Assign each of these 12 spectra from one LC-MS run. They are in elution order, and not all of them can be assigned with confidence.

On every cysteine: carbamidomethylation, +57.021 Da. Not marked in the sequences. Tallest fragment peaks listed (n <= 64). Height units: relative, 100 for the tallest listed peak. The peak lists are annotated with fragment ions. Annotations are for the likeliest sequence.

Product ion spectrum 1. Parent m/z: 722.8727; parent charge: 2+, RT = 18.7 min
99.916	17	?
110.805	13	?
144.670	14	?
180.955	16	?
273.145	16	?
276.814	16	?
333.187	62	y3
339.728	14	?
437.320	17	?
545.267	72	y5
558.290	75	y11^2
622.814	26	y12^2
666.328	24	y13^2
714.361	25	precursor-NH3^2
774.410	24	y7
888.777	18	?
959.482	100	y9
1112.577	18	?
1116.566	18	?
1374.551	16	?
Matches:
1. LSEGVGQTKPDASR	very strong
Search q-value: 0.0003 | Species: Toxoplasma gondii

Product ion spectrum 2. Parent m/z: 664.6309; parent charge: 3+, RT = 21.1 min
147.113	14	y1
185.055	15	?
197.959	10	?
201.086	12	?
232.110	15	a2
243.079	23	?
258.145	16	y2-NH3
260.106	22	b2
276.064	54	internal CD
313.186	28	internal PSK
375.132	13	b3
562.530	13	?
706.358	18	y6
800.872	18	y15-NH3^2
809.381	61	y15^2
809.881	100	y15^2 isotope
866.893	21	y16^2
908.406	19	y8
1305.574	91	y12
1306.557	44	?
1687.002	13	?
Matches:
1. VCDPSKPGNESDGCTIQK	strong
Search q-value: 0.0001 | Species: Toxoplasma gondii

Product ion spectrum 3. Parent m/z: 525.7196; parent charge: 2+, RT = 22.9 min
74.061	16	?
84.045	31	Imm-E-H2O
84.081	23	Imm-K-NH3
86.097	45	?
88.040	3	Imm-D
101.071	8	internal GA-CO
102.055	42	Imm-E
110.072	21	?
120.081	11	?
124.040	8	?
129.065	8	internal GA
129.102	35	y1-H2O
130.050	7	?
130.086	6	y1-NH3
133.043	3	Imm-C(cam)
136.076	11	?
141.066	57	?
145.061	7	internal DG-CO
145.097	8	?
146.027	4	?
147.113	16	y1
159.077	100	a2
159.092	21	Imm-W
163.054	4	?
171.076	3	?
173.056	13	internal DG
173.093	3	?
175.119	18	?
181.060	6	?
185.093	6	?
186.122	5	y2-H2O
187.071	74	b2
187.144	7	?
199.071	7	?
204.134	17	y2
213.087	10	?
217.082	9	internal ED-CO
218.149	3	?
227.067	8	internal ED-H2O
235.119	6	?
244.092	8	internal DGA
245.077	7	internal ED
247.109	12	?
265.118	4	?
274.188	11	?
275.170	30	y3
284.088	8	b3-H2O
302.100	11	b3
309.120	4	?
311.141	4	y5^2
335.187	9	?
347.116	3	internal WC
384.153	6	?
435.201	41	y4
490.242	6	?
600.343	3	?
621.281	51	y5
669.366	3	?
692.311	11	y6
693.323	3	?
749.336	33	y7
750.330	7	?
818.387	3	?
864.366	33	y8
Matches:
1. GEDGAWCAGK	very strong
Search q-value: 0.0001 | Species: Toxoplasma gondii

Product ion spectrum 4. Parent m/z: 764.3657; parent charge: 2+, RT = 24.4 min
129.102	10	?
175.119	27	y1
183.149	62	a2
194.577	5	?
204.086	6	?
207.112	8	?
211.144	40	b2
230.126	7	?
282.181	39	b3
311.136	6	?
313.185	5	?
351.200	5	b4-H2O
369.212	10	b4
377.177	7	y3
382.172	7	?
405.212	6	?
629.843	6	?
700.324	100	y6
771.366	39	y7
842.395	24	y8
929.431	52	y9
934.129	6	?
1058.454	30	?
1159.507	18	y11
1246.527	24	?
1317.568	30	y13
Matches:
1. PLASTESAAPPESDR	very strong
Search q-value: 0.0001 | Species: Toxoplasma gondii

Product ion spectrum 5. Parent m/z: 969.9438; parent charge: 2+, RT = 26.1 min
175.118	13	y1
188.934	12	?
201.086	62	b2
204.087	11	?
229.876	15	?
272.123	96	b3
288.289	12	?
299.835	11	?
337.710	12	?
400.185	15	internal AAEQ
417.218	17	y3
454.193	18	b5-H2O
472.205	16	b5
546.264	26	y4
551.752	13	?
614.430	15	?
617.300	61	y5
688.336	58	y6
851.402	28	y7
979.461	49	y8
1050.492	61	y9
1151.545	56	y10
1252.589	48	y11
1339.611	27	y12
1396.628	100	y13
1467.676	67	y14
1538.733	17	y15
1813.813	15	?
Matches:
1. EAAEAAGSTTAQYAAEQNR	very strong
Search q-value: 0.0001 | Species: Toxoplasma gondii

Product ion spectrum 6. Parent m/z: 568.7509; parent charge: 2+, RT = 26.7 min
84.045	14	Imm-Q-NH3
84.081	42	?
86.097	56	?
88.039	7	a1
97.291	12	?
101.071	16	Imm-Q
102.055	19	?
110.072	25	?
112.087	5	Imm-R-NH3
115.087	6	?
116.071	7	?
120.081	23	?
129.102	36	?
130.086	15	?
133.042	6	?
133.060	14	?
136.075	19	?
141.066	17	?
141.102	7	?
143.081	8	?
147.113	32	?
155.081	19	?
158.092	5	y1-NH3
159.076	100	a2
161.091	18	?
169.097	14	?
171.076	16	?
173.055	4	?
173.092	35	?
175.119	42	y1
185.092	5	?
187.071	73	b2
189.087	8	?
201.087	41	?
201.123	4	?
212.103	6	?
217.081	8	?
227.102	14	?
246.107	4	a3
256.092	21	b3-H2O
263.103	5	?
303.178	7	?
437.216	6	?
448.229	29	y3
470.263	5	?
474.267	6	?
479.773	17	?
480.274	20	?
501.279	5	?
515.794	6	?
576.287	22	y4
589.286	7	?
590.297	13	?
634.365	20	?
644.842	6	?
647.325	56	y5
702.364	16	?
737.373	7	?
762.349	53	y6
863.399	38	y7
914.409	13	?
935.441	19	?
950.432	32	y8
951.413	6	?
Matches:
1. DASTDAQSWR	very strong
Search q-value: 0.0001 | Species: Toxoplasma gondii

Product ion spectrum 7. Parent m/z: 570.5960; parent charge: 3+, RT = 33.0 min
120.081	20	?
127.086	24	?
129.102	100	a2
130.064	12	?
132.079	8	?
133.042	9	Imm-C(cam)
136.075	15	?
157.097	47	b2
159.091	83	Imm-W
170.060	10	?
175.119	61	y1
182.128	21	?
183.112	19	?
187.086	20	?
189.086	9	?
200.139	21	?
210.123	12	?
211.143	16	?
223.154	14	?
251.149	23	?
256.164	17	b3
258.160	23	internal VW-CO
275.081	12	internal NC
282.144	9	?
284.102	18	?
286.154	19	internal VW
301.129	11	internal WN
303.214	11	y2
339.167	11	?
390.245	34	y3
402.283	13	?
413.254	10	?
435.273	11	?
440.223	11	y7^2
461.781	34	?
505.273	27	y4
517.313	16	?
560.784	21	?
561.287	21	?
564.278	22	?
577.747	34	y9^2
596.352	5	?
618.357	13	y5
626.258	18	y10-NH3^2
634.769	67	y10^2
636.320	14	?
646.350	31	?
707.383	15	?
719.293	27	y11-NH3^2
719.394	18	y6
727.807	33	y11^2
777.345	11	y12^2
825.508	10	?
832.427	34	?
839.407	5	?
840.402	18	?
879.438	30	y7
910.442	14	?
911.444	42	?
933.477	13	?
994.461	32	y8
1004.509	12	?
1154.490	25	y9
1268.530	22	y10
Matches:
1. GVVWNCDCTLDSKR	very strong
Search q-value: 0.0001 | Species: Toxoplasma gondii
Probable second peptide in the scan: HLIASGQATWEDVKR [z=3] - b2 251.149, y3 402.283, b4 435.273, y5 646.350, b7 707.383, y6 832.427, y7 933.477, y8 1004.509

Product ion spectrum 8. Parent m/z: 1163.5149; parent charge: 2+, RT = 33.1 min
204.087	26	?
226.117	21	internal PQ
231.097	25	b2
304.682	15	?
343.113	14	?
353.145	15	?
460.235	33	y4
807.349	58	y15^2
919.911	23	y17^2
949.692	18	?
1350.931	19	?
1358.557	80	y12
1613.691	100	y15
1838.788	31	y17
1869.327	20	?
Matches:
1. TEVSAPQPGTPTCPDCPAPMGR	weak

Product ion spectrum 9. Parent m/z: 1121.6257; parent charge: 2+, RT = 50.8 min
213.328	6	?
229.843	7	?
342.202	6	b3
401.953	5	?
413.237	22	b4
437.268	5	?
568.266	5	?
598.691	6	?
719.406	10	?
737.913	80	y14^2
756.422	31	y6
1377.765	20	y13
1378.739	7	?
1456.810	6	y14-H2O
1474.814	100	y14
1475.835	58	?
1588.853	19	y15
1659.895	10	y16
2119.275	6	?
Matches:
1. LVEAVAANPPGPGTVIPLEELR	strong
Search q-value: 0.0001 | Species: Toxoplasma gondii

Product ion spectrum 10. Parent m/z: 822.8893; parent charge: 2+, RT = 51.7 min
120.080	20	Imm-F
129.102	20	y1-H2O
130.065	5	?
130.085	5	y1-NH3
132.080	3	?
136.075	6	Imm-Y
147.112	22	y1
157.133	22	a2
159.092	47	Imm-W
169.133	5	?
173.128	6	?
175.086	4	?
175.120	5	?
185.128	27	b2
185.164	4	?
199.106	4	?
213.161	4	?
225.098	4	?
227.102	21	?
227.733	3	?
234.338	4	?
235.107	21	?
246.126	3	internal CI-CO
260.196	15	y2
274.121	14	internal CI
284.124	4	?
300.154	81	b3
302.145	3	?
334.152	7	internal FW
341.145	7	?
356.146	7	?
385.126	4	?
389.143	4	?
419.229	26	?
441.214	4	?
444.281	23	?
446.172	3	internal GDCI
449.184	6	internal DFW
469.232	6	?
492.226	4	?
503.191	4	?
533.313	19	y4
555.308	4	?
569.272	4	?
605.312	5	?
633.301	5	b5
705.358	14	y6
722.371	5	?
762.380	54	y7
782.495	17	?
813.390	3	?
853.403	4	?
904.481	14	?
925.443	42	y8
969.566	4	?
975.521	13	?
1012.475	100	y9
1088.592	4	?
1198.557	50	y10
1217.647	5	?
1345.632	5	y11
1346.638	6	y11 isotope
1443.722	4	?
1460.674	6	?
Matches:
1. LADFWSYGGDCIIK	very strong
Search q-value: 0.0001 | Species: Toxoplasma gondii

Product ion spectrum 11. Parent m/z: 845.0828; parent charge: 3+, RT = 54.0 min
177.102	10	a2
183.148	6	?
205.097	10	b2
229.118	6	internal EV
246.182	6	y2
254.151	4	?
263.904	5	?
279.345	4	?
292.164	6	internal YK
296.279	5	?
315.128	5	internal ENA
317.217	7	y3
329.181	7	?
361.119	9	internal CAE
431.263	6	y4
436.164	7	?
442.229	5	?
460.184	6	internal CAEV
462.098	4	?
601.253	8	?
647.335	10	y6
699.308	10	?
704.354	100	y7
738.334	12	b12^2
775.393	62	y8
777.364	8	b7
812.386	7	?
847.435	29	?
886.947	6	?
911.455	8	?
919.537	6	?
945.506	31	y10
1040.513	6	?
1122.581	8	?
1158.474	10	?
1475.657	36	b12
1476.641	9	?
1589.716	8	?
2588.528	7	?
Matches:
1. GFICAEVYKYEDLVAAGSENAVK	strong
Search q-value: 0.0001 | Species: Toxoplasma gondii

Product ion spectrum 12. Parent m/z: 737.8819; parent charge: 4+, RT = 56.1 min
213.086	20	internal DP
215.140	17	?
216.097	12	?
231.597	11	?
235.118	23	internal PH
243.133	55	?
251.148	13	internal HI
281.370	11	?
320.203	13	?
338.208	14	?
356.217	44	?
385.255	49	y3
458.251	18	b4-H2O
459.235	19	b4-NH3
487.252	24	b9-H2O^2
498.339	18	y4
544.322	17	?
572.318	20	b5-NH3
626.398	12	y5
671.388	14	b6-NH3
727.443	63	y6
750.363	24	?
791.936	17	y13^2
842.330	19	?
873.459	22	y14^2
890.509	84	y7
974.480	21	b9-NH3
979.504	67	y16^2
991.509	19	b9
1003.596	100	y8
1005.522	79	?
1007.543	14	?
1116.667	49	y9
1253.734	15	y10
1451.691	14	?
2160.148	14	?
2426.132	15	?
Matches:
1. QLPHIVGMDPDYAEEHILYTQLPLR	strong
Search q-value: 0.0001 | Species: Toxoplasma gondii

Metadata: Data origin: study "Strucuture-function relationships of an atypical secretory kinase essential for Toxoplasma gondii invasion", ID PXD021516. This one is from Toxoplasma gondii GT1. Toxoplasma gondii tachyzoites with the rhoptry kinase RON13 knocked down were compared with parental parasites. RON4 was immunoprecipitated and analysed by mass spectrometry to study the RON complex. The study aims to show how RON13 affects phosphorylation and invasion. The enzyme used for digestion was trypsin. Instrument used: Q Exactive Plus.